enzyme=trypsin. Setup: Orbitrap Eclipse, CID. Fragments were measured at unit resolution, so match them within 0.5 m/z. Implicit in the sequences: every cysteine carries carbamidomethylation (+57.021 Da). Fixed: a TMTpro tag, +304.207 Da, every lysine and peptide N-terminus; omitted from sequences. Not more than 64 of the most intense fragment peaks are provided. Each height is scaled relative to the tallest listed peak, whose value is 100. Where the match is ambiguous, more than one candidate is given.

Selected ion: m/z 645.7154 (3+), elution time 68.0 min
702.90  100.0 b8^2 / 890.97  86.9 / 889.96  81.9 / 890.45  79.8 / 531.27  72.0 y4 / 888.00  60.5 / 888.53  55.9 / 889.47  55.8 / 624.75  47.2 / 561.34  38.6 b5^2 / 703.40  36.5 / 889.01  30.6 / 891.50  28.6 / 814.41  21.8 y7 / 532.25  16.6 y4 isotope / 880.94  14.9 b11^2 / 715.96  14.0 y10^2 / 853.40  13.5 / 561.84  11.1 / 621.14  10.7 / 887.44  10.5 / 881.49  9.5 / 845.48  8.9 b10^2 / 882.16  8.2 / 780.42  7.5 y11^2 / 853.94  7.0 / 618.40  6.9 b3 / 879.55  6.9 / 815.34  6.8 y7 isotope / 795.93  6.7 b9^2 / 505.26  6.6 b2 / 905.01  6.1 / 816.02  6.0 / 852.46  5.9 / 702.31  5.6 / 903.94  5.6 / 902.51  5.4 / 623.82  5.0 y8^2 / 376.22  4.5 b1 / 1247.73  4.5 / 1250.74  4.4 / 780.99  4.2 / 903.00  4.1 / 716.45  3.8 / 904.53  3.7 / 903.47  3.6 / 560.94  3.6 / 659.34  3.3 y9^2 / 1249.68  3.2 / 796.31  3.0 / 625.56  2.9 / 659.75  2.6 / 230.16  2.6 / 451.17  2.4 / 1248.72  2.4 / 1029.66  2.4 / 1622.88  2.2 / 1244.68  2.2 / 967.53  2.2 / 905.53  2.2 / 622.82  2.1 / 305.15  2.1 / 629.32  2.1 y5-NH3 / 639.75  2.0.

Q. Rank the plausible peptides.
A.
1. AEIAKPADWVAR	99%

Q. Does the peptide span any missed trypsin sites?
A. No site was missed.

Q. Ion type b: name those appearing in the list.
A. b1, b2, b3, b5, b8, b9, b10 and b11.